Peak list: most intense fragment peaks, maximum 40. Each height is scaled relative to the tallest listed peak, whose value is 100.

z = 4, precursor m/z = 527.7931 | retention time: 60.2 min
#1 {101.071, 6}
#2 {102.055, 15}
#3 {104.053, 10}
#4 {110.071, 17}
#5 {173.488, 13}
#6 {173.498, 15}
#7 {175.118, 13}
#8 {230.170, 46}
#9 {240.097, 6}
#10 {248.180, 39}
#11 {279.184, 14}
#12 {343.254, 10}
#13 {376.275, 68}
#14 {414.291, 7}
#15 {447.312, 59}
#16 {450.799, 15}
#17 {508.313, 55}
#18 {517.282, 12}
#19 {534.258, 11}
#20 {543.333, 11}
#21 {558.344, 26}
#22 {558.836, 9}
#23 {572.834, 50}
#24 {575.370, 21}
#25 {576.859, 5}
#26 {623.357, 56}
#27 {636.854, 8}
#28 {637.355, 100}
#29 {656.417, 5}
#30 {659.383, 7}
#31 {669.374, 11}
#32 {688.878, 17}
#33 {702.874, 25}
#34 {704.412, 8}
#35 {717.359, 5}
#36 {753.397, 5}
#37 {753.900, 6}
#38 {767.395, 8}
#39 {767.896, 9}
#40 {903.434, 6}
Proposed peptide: (tmt)-LAEK(tmt)DEEMEQAK(tmt) (99%)
Modified residues: a TMT 6/10/11-plex tag on the N-terminus, a TMT 6/10/11-plex tag on K4 and a TMT 6/10/11-plex tag on K12
Monoisotopic mass: 2107.1440 Da
Intensity explained: 66%
Backbone bonds with an ion: 11 of 11
Residues whose order the peaks leave open: none
Explained peaks:
mz,ion
376.275,y1+
447.312,y2+
575.370,y3+
704.412,y4+
343.254,b1+
414.291,b2+
543.333,b3+
450.799,b4++
508.313,b5++
572.834,b6++
637.355,b7++
702.874,b8++
767.395,b9++
558.344,y3-NH3+
101.071,imm Q
102.055,imm E
104.053,imm M
230.170,intact tag
767.896,b9++ iso1

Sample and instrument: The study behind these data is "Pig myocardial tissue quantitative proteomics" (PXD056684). The sample was taken from Sus scrofa domesticus. The study asks how low cumulative doses of doxorubicin affect the myocardium of pigs with pre-existing left ventricular pressure overload from aortic banding. Sixteen pigs were split into control, doxorubicin, banding and banding plus doxorubicin groups, and the heart tissue was analysed by TMT10plex quantitative proteomics, with groups mixed within each multiplex run. Recorded for this sample: strain: Large White; material: myocardial tissue. The sample was digested using trypsin. MS instrument: Orbitrap Fusion | fragmentation: HCD.